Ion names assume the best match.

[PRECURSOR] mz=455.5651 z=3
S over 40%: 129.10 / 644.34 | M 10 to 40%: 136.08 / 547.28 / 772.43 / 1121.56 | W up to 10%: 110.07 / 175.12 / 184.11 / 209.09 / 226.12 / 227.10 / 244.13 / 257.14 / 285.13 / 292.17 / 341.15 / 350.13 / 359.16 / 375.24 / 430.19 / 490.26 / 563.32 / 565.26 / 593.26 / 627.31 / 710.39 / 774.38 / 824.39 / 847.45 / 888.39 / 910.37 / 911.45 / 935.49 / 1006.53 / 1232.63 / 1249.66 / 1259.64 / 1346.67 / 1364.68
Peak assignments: y1 +R = 175.12, y3 +SI = 375.24, y4 +D = 490.26, y5 +G = 547.28, y6 +P = 644.34, y7 +K = 772.43, y8 +Y = 935.49, y9 +A = 1006.53, y10 +D = 1121.56, y11 +K = 1249.66, b2 +DK = 244.13, b3 +D = 359.16, b4 +A = 430.19, b5 +Y = 593.26, y6-NH3 = 627.31, y11-NH3 = 1232.63, b2-H2O = 226.12, b2-NH3 = 227.10, b3-H2O = 341.15, a5 = 565.26, precursor = 1364.68, internal-YK = 292.17, internal-DAY = 350.13, Imm-Y = 136.08
Proposed peptides:
  DKDAYKPGDSIR (0.99)
Formula: C58H93N17O21
Intensity explained: 64%
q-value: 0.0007
Observed mass: 1363.673 Da
Cleavage: one end was not made by the enzyme
Order taken from the database: S10-I11

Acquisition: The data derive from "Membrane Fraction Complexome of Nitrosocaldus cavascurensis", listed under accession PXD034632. The sample comes from Candidatus Nitrosocaldus cavascurensis. Sample conditions: material: cell membrane fraction; medium: freshwater medium with 1 mM ammonium chloride and 1 mM pyruvate; setting: bioreactor batch culture at 68 °C, pH 7.0; extract: n-dodecyl-beta-D-maltoside solubilized membrane proteins, blue-native PAGE gel bands. Proteins were digested with trypsin. Mass spectrometer used: Q Exactive HF. Fragment peaks have been charge-reduced to 1+ wherever their charge could be determined.